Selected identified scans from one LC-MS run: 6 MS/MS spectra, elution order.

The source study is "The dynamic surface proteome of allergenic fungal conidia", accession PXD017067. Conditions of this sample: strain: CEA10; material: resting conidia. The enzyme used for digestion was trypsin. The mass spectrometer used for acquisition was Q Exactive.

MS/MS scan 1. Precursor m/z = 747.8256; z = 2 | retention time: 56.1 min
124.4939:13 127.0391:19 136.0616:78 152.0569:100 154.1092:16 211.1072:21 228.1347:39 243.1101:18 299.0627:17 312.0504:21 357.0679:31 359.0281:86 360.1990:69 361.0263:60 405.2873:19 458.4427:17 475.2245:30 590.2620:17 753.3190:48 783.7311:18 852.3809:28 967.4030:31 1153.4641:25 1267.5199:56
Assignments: 360.1990 -> y3, 1267.5199 -> y11, 753.3190 -> y6, 228.1347 -> b2, 967.4030 -> y8, 475.2245 -> y4, 852.3809 -> y7, 1153.4641 -> y10, 211.1072 -> b2-NH3, 243.1101 -> int. QN, 590.2620 -> y5
Leading candidate: VQNGEDVYDDQGR
Estimated confidence: 0.99
Precursor mass error: -1.1 ppm
Protein: Thioredoxin reductase, putative (AFUA_5G03540, Q4WEM5)
Residues the ladder does not order: V1-Q2, G4-E5, Q11-R13

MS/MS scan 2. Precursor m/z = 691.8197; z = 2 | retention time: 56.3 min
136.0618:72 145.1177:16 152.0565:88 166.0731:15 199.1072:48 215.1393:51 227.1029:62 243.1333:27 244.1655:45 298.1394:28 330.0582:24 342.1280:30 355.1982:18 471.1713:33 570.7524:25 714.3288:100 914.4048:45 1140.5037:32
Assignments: 714.3288 -> y6, 227.1029 -> int. EP, 215.1393 -> a2, 199.1072 -> int. EP-CO, 244.1655 -> y2, 914.4048 -> y8, 471.1713 -> int. EPED, 1140.5037 -> y10, 342.1280 -> int. PED, 298.1394 -> int. PEA, 243.1333 -> b2, 570.7524 -> y10++, 355.1982 -> y3-H2O
Leading candidate: IEPEAEPEDEPK
Estimated confidence: 0.90
Precursor mass error: -0.0 ppm
Protein: Uncharacterized protein (AFUA_2G10670, Q4X1A3)
Residues the ladder does not order: I1-E2, P3-E4, A5-E6, P7-E10, P11-K12

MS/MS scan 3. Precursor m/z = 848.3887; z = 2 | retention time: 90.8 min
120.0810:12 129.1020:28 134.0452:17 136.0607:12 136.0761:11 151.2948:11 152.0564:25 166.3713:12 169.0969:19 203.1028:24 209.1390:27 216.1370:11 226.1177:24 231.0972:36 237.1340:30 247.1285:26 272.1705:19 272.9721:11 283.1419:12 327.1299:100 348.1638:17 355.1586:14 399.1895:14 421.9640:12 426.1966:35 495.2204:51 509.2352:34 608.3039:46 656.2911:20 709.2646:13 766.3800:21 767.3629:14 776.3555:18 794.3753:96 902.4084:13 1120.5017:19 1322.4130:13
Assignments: 327.1299 -> int. PGGD, 794.3753 -> b7, 495.2204 -> b4, 608.3039 -> b5, 426.1966 -> int. PGGDV, 237.1340 -> b2, 209.1390 -> a2, 247.1285 -> y2, 1120.5017 -> b11, 776.3555 -> b7-H2O, 348.1638 -> b3-H2O, 134.0452 -> y1, 902.4084 -> y9
Leading candidate: HVEEIGEPGGDVTELD
Estimated confidence: 0.90
Precursor mass error: -0.4 ppm
Protein: Hsp90 chaperone protein kinase-targeting subunit (AFUA_4G10010, Q4WPP7)
Residues the ladder does not order: H1-V2, G6-E7, P8-D11, V12-E14

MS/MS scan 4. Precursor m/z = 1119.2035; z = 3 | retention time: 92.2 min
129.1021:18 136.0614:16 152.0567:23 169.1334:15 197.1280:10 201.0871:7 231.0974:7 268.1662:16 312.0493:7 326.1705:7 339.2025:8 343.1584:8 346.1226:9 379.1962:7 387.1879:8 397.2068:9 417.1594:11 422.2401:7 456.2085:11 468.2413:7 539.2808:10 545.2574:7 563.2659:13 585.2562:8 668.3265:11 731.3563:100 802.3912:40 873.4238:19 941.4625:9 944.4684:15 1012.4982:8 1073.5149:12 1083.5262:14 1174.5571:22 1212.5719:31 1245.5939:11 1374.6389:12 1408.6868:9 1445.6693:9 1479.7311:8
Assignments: 731.3563 -> y7, 802.3912 -> y8, 1212.5719 -> b12, 1174.5571 -> y12, 873.4238 -> y9, 129.1021 -> y1-H2O, 268.1662 -> int. PVA, 169.1334 -> int. PV-CO, 944.4684 -> y10, 1083.5262 -> b11, 563.2659 -> y5, 1073.5149 -> y11, 1374.6389 -> y14, 417.1594 -> b4, 456.2085 -> int. PASAE, 1245.5939 -> y13, 197.1280 -> int. PV, 539.2808 -> int. PVEAAA, 1445.6693 -> y15, 397.2068 -> int. PVEA, 346.1226 -> b3, 941.4625 -> b9, 1408.6868 -> b14, 339.2025 -> int. PVAA, 387.1879 -> y3-H2O, 1012.4982 -> b10, 343.1584 -> int. EAAA, 1479.7311 -> b15, 468.2413 -> int. PVEAA, 545.2574 -> b5, 326.1705 -> int. PVE, 201.0871 -> int. EA, 231.0974 -> b2
Leading candidate: TEDAKPVEAAAEPVAATSATAEATEAAAPASAEEK
Estimated confidence: 0.99
Precursor mass error: -1.9 ppm
Protein: Conserved lysine-rich protein, putative (AFUA_4G12450, Q4WQD6)
Residues the ladder does not order: T1-E2, P6-A9, P13-V14, A16-T20, P29-A30, S31-K35

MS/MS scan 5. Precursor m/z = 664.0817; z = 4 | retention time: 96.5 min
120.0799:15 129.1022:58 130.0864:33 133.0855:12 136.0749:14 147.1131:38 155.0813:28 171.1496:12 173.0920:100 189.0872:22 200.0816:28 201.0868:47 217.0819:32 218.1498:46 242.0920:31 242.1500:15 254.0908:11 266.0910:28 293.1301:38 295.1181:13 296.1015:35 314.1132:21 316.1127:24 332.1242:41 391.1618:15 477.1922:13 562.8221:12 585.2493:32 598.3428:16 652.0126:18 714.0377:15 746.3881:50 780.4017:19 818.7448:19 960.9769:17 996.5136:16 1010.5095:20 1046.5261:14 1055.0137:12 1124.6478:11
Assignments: 173.0920 -> a2, 129.1022 -> y1-H2O, 746.3881 -> y22+++, 201.0868 -> b2, 218.1498 -> y2, 147.1131 -> y1, 130.0864 -> y1-NH3, 585.2493 -> b6, 217.0819 -> int. DT, 316.1127 -> b3, 189.0872 -> int. DT-CO, 652.0126 -> y19+++, 598.3428 -> y12++, 714.0377 -> y21+++, 242.1500 -> int. AVA, 562.8221 -> y11++, 1124.6478 -> y11
Leading candidate: AEDTPADSRTEVGEAPVERAPSAVAK
Estimated confidence: 0.90
Precursor mass error: -0.5 ppm
Protein: PWWP domain protein (AFUA_8G04570, Q4WCF8)
Residues the ladder does not order: A1-E2, S8-E14, P16-V24

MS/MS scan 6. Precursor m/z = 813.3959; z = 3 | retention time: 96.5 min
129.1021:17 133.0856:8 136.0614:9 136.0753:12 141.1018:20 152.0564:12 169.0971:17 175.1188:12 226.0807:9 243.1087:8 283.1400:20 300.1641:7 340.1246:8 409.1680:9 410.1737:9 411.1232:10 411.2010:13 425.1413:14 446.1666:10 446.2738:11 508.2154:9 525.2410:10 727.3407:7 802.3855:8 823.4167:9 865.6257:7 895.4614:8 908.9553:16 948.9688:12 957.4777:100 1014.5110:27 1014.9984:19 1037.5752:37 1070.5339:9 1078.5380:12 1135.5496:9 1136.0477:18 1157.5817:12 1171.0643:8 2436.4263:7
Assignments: 957.4777 -> y17++, 1014.5110 -> y18++, 283.1400 -> b3, 141.1018 -> a2, 1136.0477 -> y20++ iso1, 169.0971 -> b2, 908.9553 -> y16++, 411.2010 -> b4, 1078.5380 -> y19++, 1157.5817 -> y10, 175.1188 -> y1, 948.9688 -> y17-NH3++, 446.2738 -> y4, 525.2410 -> b5, 1135.5496 -> y20++, 508.2154 -> b5-NH3, 823.4167 -> y14++, 243.1087 -> int. NQ, 1171.0643 -> y21++
Leading candidate: PANQNPGNFANRPQEEVESIAR
Estimated confidence: 0.90
Precursor mass error: -3.1 ppm
Protein: Conidiation-specific protein (Con-10), putative (AFUA_6G03210, Q4WD20)
Residues the ladder does not order: G7-N8, F9-R12, P13-E18, S19-A21